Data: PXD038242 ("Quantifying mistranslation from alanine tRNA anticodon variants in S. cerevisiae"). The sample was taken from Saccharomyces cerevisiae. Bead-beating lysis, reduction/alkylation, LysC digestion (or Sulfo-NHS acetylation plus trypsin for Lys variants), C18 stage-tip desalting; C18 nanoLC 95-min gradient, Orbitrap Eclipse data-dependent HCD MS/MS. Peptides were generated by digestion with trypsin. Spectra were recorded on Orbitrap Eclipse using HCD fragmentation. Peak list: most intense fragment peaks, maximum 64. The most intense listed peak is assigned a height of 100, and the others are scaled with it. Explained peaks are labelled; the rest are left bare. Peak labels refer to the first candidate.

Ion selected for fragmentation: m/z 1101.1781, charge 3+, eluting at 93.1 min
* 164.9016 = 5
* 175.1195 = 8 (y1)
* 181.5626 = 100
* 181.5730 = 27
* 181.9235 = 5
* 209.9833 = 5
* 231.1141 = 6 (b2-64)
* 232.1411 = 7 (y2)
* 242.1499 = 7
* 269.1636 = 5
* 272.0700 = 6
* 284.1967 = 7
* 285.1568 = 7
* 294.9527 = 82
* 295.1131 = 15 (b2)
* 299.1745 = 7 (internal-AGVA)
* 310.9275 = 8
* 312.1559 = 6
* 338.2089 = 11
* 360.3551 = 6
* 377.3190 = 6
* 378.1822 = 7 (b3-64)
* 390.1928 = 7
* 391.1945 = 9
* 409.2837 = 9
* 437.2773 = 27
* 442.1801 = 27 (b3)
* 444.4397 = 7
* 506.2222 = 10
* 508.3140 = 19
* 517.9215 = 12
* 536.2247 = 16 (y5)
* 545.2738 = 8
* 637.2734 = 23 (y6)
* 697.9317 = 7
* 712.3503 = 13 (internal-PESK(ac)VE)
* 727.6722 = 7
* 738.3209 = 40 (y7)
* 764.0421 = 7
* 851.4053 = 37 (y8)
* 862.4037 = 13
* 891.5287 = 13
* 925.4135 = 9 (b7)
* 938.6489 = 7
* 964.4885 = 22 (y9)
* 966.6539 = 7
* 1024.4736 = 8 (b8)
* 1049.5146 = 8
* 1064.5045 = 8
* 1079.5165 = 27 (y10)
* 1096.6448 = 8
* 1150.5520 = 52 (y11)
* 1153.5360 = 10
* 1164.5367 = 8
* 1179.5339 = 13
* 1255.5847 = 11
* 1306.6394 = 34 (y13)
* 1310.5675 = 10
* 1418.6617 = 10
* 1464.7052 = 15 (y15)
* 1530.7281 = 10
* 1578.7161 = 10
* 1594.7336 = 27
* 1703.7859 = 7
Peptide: M(ox)FFPESK(ac)VETYYQESAGVADLITTC(cam)SGGR 99%
Molecular formula: C144H217N35O50S2
Calculated mass: 3300.4955 Da
Precursor mass error: +5.1 ppm
Intensity explained: 38%
Bonds covered: 15 of 28
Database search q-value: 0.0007
Protein match: Glycerol-3-phosphate dehydrogenase [NAD(+)] 2, mitochondrial (GPD2, P41911)
Protein's organism: Saccharomyces cerevisiae
Neutral mass: 3300.512 Da
Residues the ladder does not order: M1-F2, P4-K7, E9-E14, S15-A16, G17-V18, C25-G27